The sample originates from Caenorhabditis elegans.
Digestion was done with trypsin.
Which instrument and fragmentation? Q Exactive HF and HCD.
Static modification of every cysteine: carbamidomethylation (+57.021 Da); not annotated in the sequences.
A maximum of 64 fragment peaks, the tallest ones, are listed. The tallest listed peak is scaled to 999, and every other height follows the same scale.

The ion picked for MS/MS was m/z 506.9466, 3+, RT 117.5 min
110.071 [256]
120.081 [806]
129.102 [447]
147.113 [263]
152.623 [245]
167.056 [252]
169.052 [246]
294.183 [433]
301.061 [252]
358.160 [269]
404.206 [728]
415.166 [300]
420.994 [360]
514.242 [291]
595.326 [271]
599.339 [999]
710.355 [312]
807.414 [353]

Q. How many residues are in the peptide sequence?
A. 13 residues.

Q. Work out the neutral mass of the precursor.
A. Mass (neutral) 1517.818 Da, computed as (m/z − 1.00728) × 3.

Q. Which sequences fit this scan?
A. LKEDLLPDMAVFK [confident, 99%]

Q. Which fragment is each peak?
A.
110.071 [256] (n/a)
120.081 [806] (F immonium)
129.102 [447] (y1-H2O)
147.113 [263] (y1)
152.623 [245] (n/a)
167.056 [252] (n/a)
169.052 [246] (n/a)
294.183 [433] (y2)
301.061 [252] (n/a)
358.160 [269] (internal EDL)
404.206 [728] (y7(2+))
415.166 [300] (internal PDMA)
420.994 [360] (n/a)
514.242 [291] (n/a)
595.326 [271] (y5)
599.339 [999] (b5)
710.355 [312] (y6)
807.414 [353] (y7)

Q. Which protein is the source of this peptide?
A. Isobutyryl-CoA dehydrogenase, mitochondrial (acdh-9, Q95YB2), residues 127 to 139.